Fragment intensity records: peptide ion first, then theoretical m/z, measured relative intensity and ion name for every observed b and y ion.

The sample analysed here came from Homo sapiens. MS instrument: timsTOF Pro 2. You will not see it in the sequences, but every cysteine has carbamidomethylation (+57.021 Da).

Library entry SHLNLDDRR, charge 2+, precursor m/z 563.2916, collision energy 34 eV
225.098 87% <b2>,
331.220 46% <y2>,
338.182 95% <b3>,
446.247 83% <y3>,
452.225 47% <b4>,
565.309 100% <b5>,
674.358 72% <y5>,
680.336 89% <b6>,
788.401 10% <y6>,
795.363 59% <b7>,
901.485 90% <y7>

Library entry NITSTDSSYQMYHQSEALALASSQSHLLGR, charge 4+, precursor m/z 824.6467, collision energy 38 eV
232.140 87% <y2>,
329.182 79% <b3>,
345.224 52% <y3>,
584.825 94% <y11++>,
595.367 72% <y5>,
676.886 61% <y13++>,
682.399 93% <y6>,
719.321 33% <b7>,
820.442 11% <y16++>,
897.490 100% <y8>,
969.416 41% <b9>,
984.522 13% <y9>,
1055.559 22% <y10>,
1100.052 59% <y20++>,
1164.082 73% <y21++>,
1239.680 68% <y12>,
1332.645 11% <y24++>,
1528.637 52% <b13>

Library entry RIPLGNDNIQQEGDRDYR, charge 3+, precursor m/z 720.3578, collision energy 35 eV
305.159 50% <y4++>,
326.200 40% <b6++>,
338.182 100% <y2>,
391.183 45% <y6++>,
497.277 19% <b9++>,
583.763 38% <y9++>,
609.310 11% <y4>,
697.326 24% <y11++>,
766.421 23% <b7>,
880.464 12% <b8>,
911.446 90% <b16++>,
945.440 37% <y16++>,
992.977 25% <b17++>,
993.548 21% <b9>,
1001.982 22% <y17++>,
1249.665 4% <b11>,
1378.707 4% <b12>

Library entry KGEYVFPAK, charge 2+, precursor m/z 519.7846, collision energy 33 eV
315.166 35% <b3>,
315.203 70% <y3>,
462.271 74% <y4>,
478.230 40% <b4>,
561.340 38% <y5>,
577.298 72% <b5>,
724.366 100% <b6>,
724.403 63% <y6>,
853.445 46% <y7>,
892.456 32% <b8>,
910.467 46% <y8>

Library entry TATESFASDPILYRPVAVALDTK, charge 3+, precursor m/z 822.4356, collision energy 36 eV
248.160 19% <y2>,
274.140 18% <b3>,
274.158 3% <y5++>,
359.211 2% <y7++>,
363.187 16% <y3>,
403.182 24% <b4>,
457.271 5% <y9++>,
476.271 6% <y4>,
490.214 30% <b5>,
535.322 7% <y10++>,
547.309 8% <y5>,
616.854 13% <y11++>,
637.283 9% <b6>,
646.377 2% <y6>,
673.396 5% <y12++>,
708.320 15% <b7>,
717.414 1% <y7>,
729.938 1% <y13++>,
776.886 4% <b14++>,
778.464 32% <y14++>,
795.352 3% <b8>,
816.483 2% <y8>,
825.412 1% <b15++>,
835.977 22% <y15++>,
879.493 84% <y16++>,
910.379 12% <b9>,
910.465 4% <b17++>,
913.535 5% <y9>,
915.012 98% <y17++>,
959.999 4% <b18++>,
988.546 78% <y18++>,
995.518 2% <b19++>,
1007.432 1% <b10>,
1032.062 100% <y19++>,
1052.060 3% <b20++>,
1069.636 8% <y10>,
1096.583 27% <y20++>,
1109.573 1% <b21++>,
1120.516 2% <b11>,
1147.107 25% <y21++>,
1160.097 1% <b22++>,
1182.626 4% <y22++>,
1232.700 3% <y11>,
1233.600 1% <b12>,
1345.784 3% <y12>,
1396.663 2% <b13>,
1458.868 1% <y13>,
1555.921 2% <y14>,
1670.948 1% <y15>

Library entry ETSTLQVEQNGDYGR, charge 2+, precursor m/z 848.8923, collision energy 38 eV
231.098 100% <b2>,
232.140 10% <y2>,
318.130 90% <b3>,
395.204 64% <y3>,
532.261 54% <b5>,
567.252 40% <y5>,
660.320 50% <b6>,
759.388 50% <b7>,
809.354 67% <y7>,
938.396 22% <y8>,
1037.465 45% <y9>,
1165.523 30% <y10>,
1278.607 18% <y11>

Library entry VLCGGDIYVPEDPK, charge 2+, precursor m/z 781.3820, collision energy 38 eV
244.166 24% <y2>,
359.193 12% <y3>,
373.190 20% <b3>,
430.212 6% <b4>,
585.288 100% <y5>,
602.260 16% <b6>,
684.356 21% <y6>,
715.344 15% <b7>,
847.420 17% <y7>,
878.408 6% <b8>,
960.504 12% <y8>,
977.476 17% <b9>,
1074.529 5% <b10>,
1075.531 8% <y9>,
1132.552 11% <y10>,
1189.573 12% <y11>,
1349.604 16% <y12>,
1462.688 13% <y13>

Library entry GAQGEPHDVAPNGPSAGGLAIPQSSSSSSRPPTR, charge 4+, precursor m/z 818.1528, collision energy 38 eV
314.146 55% <b4>,
470.272 29% <y4>,
677.300 56% <b7>,
687.342 63% <y13++>,
743.339 97% <b16++>,
743.884 40% <y14++>,
771.850 51% <b17++>,
779.403 69% <y15++>,
800.361 48% <b18++>,
835.945 51% <y16++>,
891.396 36% <b9>,
892.966 94% <y18++>,
928.485 24% <y19++>,
962.433 34% <b10>,
972.001 61% <y20++>,
1020.527 43% <y21++>,
1049.038 59% <y22++>,
1106.059 100% <y23++>,
1173.528 55% <b12>,
1230.550 18% <b13>,
1599.715 19% <b18>

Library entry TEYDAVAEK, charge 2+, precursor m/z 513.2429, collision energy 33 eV
231.098 26% <b2>,
276.155 100% <y2>,
347.193 75% <y3>,
446.261 68% <y4>,
517.298 51% <y5>,
632.325 50% <y6>,
795.388 52% <y7>,
924.431 21% <y8>